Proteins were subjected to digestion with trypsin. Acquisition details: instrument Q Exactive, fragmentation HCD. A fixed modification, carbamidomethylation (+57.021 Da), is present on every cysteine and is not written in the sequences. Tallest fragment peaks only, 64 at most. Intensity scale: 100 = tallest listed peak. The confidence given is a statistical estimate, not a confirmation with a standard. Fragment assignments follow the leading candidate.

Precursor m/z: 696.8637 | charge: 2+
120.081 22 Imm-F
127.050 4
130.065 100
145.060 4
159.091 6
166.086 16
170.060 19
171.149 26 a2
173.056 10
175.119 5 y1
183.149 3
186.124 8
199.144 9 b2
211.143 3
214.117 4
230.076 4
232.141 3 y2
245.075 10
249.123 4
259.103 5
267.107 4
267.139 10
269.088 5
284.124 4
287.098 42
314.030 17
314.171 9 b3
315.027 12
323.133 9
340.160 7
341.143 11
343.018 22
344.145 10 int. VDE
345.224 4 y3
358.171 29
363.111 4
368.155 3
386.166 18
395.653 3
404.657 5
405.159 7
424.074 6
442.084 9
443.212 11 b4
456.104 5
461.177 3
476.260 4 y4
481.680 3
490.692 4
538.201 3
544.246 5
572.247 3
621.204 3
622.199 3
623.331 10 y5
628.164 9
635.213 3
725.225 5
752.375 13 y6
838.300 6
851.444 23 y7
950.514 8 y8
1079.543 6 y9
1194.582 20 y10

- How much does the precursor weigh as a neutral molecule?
  (m/z − 1.00728) × 2 = 1391.713 Da.

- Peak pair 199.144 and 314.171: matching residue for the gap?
  Gap: 115.027 | Match: aspartate (D) | Residue mass: 115.027

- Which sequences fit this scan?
  VVDEVVEFMLGR, probability 99%

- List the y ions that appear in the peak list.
  y1, y2, y3, y4, y5, y6, y7, y8, y9 and y10.

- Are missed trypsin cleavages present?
  None present.

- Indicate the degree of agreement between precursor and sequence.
  The calculated m/z is 696.8632, so the error is +0.7 ppm.

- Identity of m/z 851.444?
  The signal at m/z 851.444 corresponds to y7, namely the last 7 residues (VEFMLGR), charge 1+.